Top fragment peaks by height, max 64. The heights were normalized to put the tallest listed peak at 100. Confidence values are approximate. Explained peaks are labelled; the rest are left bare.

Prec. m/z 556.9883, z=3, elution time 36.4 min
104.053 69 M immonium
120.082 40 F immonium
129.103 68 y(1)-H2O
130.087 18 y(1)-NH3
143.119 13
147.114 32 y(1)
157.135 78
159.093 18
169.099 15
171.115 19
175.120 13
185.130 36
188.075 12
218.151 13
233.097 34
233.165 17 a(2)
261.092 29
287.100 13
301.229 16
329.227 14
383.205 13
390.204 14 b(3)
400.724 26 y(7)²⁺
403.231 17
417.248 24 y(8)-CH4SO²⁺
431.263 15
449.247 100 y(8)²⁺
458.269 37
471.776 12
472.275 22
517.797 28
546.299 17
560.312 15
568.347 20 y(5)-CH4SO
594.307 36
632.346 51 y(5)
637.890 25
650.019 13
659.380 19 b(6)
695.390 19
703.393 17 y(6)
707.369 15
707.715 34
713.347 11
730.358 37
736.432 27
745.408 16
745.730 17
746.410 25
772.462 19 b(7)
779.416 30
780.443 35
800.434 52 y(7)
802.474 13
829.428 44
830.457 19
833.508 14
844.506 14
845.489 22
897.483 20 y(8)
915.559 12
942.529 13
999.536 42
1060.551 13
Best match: FLEVIGLPPAPQM(ox)IK (prob. 99%)
Modified residues: oxidation on M13
Monoisotopic mass: 1667.9321 Da
Mass error: +6.6 ppm
Explained intensity: 37%
Backbone bonds with an ion: 7 of 14
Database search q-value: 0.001

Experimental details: Sampled organism(s): Desulfofundulus sp. TPOSR. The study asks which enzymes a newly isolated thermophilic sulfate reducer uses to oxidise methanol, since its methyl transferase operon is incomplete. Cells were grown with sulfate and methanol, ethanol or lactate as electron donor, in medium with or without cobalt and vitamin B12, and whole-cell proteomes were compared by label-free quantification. Enzyme used for proteolysis: trypsin. Instrument and fragmentation method: Orbitrap Exploris 480, HCD.